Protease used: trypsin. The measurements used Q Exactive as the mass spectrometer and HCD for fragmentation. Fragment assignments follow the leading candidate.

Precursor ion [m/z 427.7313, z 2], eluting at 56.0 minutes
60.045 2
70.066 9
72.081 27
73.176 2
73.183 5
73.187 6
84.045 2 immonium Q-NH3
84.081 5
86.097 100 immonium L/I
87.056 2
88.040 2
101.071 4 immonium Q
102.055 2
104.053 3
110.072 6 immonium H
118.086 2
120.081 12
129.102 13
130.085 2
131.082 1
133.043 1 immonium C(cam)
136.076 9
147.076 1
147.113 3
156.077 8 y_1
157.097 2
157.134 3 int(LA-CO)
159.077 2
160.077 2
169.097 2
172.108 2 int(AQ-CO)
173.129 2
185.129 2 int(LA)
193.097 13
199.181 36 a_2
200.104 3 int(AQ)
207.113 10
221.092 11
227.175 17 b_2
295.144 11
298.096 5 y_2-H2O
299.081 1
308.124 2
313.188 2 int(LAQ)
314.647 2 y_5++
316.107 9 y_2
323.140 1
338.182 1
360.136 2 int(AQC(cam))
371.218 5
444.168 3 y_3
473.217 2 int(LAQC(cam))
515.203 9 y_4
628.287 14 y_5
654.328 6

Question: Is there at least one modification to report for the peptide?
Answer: Yes. Modification(s): carbamidomethylation on C6.

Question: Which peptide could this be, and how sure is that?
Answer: LLLAQC(cam)H
Assignment confidence: 98%

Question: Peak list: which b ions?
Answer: b2.

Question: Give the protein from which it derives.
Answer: Nuclear autoantigenic sperm protein (NEMVEDRAFT_v1g245662, A7SJG6), residues 276 to 282.

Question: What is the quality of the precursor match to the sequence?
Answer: The error is 0.0 ppm, given a calculated m/z of 427.7313.